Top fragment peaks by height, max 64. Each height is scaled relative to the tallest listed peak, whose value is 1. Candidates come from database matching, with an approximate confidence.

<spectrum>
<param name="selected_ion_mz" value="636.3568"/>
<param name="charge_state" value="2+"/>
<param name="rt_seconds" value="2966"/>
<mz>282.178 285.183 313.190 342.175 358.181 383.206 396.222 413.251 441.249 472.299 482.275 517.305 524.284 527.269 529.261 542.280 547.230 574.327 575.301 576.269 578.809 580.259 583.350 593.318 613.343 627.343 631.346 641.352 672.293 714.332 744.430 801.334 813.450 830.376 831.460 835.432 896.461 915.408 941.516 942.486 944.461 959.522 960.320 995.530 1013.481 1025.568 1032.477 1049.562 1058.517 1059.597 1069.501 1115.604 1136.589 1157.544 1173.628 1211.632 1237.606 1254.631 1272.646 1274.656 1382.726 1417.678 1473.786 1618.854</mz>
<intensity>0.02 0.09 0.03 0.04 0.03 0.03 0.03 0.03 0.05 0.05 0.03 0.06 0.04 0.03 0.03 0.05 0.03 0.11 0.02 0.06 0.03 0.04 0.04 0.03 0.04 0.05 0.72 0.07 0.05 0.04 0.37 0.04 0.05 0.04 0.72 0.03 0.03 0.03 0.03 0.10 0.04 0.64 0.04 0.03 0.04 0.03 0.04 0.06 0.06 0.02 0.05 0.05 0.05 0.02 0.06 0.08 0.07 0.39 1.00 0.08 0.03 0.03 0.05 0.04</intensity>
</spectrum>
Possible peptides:
  VGGVQSLGGTGALR (secure, 99%)
Mods: none; Elemental formula: C53H94N18O18; Mass error: -0.2 ppm; Backbone bonds with an ion: 7 of 13; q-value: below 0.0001; Neutral mass: 1270.699 Da
Fragment ions:
b4	313.190
internal GGVQ	342.175
b5	441.249
y5	517.305
y6	574.327
y7-H2O	613.343
p-H2O²⁺	627.343
y7	631.346
b7	641.352
y8	744.430
y9-H2O	813.450
y9	831.460
y10-H2O	941.516
y10-NH3	942.486
y10	959.522
y12	1115.604

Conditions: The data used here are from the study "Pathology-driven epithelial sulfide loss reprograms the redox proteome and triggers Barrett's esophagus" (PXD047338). Sampled organism(s): Homo sapiens. The sample: material: esophageal biopsy. The peptides come from proteins digested with trypsin. Mass spectrometer: timsTOF Pro 2.